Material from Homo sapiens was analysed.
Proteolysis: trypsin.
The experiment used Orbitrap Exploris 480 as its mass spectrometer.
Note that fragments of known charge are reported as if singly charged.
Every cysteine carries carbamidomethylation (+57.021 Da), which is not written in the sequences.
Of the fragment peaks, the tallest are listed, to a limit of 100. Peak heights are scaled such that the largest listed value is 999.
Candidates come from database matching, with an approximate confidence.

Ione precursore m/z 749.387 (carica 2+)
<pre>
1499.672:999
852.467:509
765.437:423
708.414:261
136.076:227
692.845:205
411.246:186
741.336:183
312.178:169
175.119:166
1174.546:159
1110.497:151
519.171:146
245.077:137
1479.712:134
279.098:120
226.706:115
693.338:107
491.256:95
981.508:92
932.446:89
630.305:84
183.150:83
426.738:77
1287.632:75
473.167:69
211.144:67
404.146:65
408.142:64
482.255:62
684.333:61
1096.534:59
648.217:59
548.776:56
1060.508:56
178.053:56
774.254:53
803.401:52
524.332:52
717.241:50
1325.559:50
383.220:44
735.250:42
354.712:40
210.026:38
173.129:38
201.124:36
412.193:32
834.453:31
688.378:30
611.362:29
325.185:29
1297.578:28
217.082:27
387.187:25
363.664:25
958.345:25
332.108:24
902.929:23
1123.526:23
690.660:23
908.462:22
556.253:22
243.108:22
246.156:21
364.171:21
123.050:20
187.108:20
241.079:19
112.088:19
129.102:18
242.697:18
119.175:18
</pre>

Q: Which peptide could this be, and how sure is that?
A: LPLNQEDNTNLAR 0.99

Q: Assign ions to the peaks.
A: [(692.845, "y12^2+"), (175.119, "y1"), (1174.546, "y10"), (932.446, "y8"), (183.150, "a2"), (1287.632, "y11"), (211.144, "b2"), (684.333, "y12-NH3^2+"), (1060.508, "y9"), (803.401, "y7"), (688.378, "y6"), (246.156, "y2"), (112.088, "imm R-NH3")]

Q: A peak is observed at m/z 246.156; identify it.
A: m/z 246.156 is identified as y2, representing the last 2 residues (AR), charge 1+.